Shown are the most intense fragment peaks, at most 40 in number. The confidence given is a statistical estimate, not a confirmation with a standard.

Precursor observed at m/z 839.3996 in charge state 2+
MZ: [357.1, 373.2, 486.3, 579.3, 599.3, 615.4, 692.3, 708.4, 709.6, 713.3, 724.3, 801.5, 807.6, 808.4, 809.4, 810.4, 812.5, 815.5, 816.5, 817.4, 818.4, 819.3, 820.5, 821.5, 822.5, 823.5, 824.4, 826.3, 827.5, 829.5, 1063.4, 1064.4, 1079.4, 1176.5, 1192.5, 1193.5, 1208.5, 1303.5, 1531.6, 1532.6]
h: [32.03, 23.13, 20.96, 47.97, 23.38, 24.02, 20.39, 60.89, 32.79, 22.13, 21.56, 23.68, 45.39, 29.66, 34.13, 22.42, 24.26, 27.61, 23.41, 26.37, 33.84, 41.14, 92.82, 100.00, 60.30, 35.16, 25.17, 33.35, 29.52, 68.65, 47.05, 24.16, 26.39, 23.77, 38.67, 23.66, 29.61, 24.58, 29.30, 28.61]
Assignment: DQLLENLQEGM[+31.9898]EVK
Estimated confidence: likely
Competing matches: none
Assigned peaks:
- b3, 357.1
- b5, 599.3
- b6, 713.3
- y6, 724.3
- b7, 826.3
- y9, 1079.4
- y10, 1208.5
- b11, 1303.5
- b13, 1531.6
- b13 isotope, 1532.6

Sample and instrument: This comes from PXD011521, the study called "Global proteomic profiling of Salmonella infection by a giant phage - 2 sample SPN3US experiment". Proteins were proteolysed with trypsin. Spectra from LTQ Orbitrap Velos. MS2 resolution: low (0.5 m/z tolerance).